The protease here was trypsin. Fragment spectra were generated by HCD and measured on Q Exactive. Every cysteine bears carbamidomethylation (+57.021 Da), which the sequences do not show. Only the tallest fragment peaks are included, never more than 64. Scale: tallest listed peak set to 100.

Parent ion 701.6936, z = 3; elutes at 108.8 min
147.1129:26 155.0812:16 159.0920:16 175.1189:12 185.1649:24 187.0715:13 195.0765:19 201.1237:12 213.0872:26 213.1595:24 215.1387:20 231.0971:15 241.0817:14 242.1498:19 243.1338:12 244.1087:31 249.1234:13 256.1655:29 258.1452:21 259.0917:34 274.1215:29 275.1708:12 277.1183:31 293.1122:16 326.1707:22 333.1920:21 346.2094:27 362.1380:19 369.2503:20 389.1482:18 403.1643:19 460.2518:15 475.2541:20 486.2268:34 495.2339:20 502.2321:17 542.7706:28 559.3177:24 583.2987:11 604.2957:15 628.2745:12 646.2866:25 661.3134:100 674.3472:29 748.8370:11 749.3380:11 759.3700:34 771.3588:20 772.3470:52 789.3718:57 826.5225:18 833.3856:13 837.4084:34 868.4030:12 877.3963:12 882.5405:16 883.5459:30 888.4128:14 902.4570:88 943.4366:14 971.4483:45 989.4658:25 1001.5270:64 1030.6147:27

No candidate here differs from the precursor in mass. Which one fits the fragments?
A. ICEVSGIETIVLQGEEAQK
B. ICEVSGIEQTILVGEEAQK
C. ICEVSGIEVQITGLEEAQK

Option: A; peptide: ICEVSGIETIVLQGEEAQK. b and y ions with a match: 16 for A, 12 for B and 11 for C.

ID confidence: 0.99
Labelled peaks:
661.3134 y6
902.4570 y8
1001.5270 y9
789.3718 y7
772.3470 y7-NH3
971.4483 b9-H2O
259.0917 internal EE
759.3700 b7
274.1215 b2
346.2094 y3
147.1129 y1
213.0872 internal ET-H2O
646.2866 b6
989.4658 b9
213.1595 internal IV
185.1649 internal IV-CO
258.1452 y2-NH3
475.2541 y4
215.1387 internal TI
771.3588 y7-H2O
242.1498 internal LQ
403.1643 b3
389.1482 internal CEV
502.2321 b4
604.2957 y5
231.0971 internal ET
888.4128 b8
241.0817 internal EE-H2O
187.0715 internal GE
243.1338 internal IE
628.2745 b6-H2O
275.1708 y2